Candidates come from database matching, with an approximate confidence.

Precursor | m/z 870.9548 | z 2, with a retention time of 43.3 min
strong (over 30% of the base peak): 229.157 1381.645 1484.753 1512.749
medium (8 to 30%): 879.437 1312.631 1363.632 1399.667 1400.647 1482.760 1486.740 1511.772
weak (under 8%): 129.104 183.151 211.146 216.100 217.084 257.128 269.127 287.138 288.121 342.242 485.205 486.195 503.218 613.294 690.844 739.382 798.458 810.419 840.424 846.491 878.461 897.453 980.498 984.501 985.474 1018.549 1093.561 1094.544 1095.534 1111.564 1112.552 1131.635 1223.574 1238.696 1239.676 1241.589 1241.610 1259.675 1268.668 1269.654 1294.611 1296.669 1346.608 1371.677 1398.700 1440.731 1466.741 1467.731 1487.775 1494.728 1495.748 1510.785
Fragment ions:
  229.157 y2+ +PL
  342.242 y3+ +L
  1238.696 y11+
  216.100 b2+ +TN
  287.138 b3+ +A
  503.218 b5+ +N[+0.9840]T
  984.501 b9+
  1112.552 b10+ +Q
  1241.589 b11+ +Q[+0.9840]
  1312.631 b12+ +A
  1399.667 b13+ +S
  1512.749 b14+ +L
  211.146 y2-H2O+
  269.127 b3-H2O+
  485.205 b5-H2O+
  486.195 b5-NH3+
  1094.544 b10-H2O+
  1095.534 b10-NH3+
  1223.574 b11-H2O+
  1294.611 b12-H2O+
  1381.645 b13-H2O+
  1494.728 b14-H2O+
  1495.748 b14-NH3+
  1371.677 a13+
  1484.753 a14+
  217.084 internal N[+0.9840]T
  288.121 internal AN[+0.9840]T
  739.382 internal PDRLQQ[+0.9840]
Top hit: TNAN[+0.9840]TPDRLQQ[+0.9840]ASLPL, 90%; or TN[+0.9840]ANTPDRLQQ[+0.9840]ASLPL, 5%
Chemical formula: C73H121N21O28
Monoisotopic mass: 1739.8690 Da
Error: +15.0 ppm
Source protein: Chymotrypsinogen A (P00766)
Position in protein: 147-162
Protein's organism: Bos taurus
Measured neutral mass: 1739.895 Da
Order not shown by the fragments: T1-N2, N4-T5, P6-L9, P15-L16

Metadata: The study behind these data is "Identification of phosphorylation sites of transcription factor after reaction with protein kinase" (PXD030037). Taxonomy: Malus domestica. Recorded for this sample: extract: in-gel chymotrypsin digest. Protease used: chymotrypsin. Instrument: Q Exactive.